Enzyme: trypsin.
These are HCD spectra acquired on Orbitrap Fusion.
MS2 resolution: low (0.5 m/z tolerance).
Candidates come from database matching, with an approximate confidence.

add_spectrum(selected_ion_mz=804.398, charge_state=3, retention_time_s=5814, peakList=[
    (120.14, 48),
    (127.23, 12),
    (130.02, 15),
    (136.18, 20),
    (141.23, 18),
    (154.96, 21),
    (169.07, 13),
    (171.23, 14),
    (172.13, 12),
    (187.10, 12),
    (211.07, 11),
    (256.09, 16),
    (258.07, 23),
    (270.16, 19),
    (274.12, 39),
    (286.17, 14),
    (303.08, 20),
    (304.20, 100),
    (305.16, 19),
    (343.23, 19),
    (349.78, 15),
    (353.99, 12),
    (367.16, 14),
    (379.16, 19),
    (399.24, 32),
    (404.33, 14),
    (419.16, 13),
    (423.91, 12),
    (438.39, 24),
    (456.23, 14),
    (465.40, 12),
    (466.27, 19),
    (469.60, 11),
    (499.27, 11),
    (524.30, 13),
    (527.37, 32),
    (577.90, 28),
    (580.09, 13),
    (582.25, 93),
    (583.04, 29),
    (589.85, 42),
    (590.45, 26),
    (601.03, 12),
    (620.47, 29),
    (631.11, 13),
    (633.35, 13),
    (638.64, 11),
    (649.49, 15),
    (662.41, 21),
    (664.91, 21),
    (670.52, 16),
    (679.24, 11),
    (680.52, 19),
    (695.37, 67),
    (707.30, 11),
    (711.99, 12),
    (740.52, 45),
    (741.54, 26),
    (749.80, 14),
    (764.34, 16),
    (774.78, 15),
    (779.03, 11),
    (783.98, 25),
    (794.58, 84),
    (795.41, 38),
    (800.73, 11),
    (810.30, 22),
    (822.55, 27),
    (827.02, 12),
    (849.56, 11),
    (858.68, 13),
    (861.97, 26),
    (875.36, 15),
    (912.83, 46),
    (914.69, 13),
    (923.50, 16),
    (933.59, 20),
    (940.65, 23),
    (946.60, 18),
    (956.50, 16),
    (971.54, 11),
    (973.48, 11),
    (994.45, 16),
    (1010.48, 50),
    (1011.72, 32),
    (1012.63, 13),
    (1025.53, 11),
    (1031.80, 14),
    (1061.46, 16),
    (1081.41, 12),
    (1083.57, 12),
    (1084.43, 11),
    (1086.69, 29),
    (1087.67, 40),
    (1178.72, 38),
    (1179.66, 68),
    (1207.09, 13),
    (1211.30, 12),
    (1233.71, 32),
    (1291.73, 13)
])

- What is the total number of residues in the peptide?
  22 amino acid residues.

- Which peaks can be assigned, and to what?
  120.14: imm(F); 136.18: imm(Y); 258.07: b3; 304.20: y2; 419.16: y3; 527.37: b6; 582.25: y4; 589.85: y10++; 695.37: y5; 740.52: y13++; 794.58: y6; 795.41: y6 M+1; 923.50: y7; 1010.48: y8; 1081.41: y9; 1086.69: b11; 1178.72: y10; 1233.71: b12

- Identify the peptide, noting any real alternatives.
  AEGLGVEIYPGFPASEVLYDER [confident]

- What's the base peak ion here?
  m/z 304.20 = y2; the last 2 residues (ER), charge 1+.